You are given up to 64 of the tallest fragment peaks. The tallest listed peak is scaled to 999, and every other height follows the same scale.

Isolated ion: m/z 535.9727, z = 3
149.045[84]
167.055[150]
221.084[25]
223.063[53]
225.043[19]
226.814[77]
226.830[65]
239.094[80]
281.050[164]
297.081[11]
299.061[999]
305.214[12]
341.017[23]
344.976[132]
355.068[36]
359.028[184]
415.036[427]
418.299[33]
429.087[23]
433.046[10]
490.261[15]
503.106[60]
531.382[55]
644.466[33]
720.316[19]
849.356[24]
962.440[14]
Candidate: (tmtpro)-ILILEDDESVR, 0.90
Formula: C64[13C]7H121N15[15N]2O24; Monoisotopic mass: 1604.8946 Da; Cleavages seen: 6 of 10; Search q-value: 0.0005; Species: Bdellovibrio bacteriovorus; Observed mass: 1604.896 Da; Residues the ladder does not order: E8-R11
Marked peaks: {"305.21": "whole tag", "418.30": "b1", "490.26": "y4", "531.38": "b2", "644.47": "b3", "720.32": "y6", "849.36": "y7", "962.44": "y8"}

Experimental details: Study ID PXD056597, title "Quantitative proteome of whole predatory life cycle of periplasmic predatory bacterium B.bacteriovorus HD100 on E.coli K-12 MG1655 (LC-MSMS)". The sample material stems from Bdellovibrio bacteriovorus HD100. Experimental condition: strain: HD100 and K-12 MG1655; material: cell pellet; genotype: wild type; medium: Ca/HEPES buffer. Proteolysis: trypsin. What were the spectra measured on? Orbitrap Fusion Lumos.